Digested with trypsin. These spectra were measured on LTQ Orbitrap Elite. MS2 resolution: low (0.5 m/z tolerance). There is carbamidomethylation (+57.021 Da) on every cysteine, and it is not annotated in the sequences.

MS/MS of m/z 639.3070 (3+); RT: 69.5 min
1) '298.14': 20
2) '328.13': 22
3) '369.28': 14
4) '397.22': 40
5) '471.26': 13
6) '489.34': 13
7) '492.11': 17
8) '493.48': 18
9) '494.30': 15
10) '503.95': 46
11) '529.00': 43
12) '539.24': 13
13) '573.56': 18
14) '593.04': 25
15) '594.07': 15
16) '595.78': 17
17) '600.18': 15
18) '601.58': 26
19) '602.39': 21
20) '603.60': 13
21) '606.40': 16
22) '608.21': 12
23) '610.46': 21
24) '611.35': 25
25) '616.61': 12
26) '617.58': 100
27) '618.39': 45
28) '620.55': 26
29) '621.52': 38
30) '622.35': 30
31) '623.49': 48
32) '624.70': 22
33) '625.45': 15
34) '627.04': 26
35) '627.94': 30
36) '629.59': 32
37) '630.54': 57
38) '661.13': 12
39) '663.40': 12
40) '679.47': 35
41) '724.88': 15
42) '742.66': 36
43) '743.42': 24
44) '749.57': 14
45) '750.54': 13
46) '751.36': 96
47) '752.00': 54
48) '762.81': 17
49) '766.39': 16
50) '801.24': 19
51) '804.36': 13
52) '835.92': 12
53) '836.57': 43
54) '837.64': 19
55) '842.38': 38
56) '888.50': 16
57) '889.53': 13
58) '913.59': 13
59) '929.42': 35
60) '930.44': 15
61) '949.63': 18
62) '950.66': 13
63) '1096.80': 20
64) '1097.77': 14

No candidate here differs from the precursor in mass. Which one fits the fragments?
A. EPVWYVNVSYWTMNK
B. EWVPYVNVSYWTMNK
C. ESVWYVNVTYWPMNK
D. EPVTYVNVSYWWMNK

It is B, EWVPYVNVSYWTMNK. Matched b and y ions stand at 6 for A, 8 for B, 2 for C and 1 for D.

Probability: 0.99
Annotated peaks:
- y12²⁺, 751.36
- b9-H2O²⁺, 529.00
- b3-H2O, 397.22
- y10²⁺, 621.52
- y6, 842.38
- y5, 679.47
- y7, 929.42
- b10-H2O²⁺, 610.46
- b2-H2O, 298.14
- y13²⁺, 801.24
- b12²⁺, 762.81
- b7, 888.50
- y7 iso1, 930.44